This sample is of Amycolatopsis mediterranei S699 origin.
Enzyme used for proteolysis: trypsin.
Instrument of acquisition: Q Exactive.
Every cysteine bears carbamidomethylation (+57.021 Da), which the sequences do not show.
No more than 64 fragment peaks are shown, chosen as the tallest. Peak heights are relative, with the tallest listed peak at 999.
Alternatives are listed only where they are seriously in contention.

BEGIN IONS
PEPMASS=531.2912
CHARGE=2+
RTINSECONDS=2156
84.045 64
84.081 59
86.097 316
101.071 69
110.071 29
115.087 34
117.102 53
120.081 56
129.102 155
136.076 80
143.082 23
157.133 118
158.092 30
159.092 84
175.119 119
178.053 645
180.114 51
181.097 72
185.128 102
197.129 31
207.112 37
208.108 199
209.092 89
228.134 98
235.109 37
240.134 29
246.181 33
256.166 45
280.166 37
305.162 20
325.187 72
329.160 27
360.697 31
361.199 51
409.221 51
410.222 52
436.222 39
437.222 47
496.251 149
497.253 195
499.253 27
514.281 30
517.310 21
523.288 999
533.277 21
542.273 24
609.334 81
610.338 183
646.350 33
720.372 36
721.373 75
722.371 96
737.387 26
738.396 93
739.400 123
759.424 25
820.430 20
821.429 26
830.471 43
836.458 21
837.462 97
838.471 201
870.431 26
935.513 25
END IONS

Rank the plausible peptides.
QPVQLSSFR (firm, 99%)

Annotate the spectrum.
86.097	imm L/I
208.108	b2-H2O
496.251	y4
175.119	y1
209.092	b2-NH3
609.334	y5
325.187	b3
101.071	a1
84.045	imm Q-NH3
120.081	imm F
410.222	y7-NH3++
409.221	y3
436.222	b4-NH3
720.372	y6-NH3
158.092	y1-NH3
737.387	y6
870.431	b8-NH3
836.458	y7
305.162	y2-NH3

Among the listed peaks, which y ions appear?
y1, y3, y4, y5, y6 and y7.

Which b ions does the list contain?
b3.

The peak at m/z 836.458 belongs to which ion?
m/z 836.458 corresponds to y7, i.e. the last 7 residues (VQLSSFR), charge 1+.